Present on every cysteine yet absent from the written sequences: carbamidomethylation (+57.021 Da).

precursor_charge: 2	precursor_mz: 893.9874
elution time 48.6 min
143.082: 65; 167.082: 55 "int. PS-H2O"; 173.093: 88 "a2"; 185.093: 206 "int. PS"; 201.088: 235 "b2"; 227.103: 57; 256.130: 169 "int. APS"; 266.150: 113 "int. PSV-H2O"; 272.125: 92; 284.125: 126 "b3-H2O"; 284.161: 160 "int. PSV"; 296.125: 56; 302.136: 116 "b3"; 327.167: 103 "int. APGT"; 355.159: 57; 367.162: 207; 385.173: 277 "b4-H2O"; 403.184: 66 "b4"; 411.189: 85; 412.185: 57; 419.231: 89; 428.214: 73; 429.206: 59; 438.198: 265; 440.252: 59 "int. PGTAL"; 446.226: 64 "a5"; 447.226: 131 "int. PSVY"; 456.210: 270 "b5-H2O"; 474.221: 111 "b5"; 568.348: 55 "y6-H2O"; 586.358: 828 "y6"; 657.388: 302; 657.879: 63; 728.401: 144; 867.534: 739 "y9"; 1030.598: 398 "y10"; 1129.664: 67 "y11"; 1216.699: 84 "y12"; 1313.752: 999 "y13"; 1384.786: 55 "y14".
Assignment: AETTAPSVYPLAPGTALK, confident, 99%
Mods: none
Elemental formula: C81H131N19O26
Backbone bonds with an ion: 9 of 17
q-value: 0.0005
Neutral mass: 1785.960 Da

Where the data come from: The material is from Homo sapiens. Proteolysis: trypsin. The mass spectrometer used was Q Exactive, with HCD as the fragmentation method.